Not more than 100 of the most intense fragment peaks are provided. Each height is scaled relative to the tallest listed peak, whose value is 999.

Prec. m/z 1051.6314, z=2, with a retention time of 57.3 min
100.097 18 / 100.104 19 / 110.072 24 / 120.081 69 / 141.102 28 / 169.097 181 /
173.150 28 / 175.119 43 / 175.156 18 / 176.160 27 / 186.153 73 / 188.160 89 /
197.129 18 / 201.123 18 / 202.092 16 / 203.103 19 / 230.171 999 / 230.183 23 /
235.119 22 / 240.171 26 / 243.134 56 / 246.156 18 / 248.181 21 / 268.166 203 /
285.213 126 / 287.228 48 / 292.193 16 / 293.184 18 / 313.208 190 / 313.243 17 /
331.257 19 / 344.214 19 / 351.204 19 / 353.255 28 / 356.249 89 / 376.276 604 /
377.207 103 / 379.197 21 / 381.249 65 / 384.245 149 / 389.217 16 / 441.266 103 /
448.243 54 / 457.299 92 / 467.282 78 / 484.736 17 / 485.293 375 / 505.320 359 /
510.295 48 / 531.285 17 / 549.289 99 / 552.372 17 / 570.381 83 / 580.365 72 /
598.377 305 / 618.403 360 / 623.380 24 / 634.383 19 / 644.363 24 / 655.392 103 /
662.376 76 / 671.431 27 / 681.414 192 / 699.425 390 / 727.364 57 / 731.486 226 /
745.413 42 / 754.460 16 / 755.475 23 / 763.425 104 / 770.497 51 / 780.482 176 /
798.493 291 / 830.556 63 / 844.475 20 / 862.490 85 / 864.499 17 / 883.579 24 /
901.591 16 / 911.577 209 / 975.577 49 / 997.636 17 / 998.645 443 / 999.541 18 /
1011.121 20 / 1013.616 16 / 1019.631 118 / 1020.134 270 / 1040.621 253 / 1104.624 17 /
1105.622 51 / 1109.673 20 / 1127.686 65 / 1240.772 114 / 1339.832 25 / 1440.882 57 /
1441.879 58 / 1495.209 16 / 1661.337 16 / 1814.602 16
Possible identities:
#1 [+229.1629]-M[+15.9949]ATLTVLEPAVIIEK[+229.1629] (99%)
Error: +0.4 ppm
Cleavages seen: 14 of 14
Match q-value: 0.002
Protein match: Titin (Ttn, A2ASS6)
Organism: Mus musculus
Cleavage: one end was not made by the enzyme
Residues the ladder does not order: none
Annotation:
ion	m/z
intact tag	230.171
int. PAV	268.166
y1	376.276
b1	377.207
int. PAVI	381.249
b2-64	384.245
b2	448.243
b3-64	485.293
y2	505.320
b3-18	531.285
b3	549.289
b4-64	598.377
y3	618.403
int. PAVIIE	623.380
a4	634.383
b4-18	644.363
b4	662.376
b5-64	699.425
y4	731.486
b5-18	745.413
b5	763.425
b6-64	798.493
y5	830.556
b6-18	844.475
b6	862.490
y6-18	883.579
y6	901.591
b7-64	911.577
b7	975.577
y7	998.645
parent-64^2+	1019.631
parent-64^2+ iso1	1020.134
b8-64	1040.621
b8	1104.624
y8-18	1109.673
y8	1127.686
y9	1240.772
y10	1339.832
y11	1440.882
y11 iso1	1441.879

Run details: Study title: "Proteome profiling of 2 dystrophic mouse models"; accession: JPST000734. Species: Mus musculus. Proteins were proteolysed with trypsin. Fragmentation was carried out by HCD, with Q Exactive as the instrument.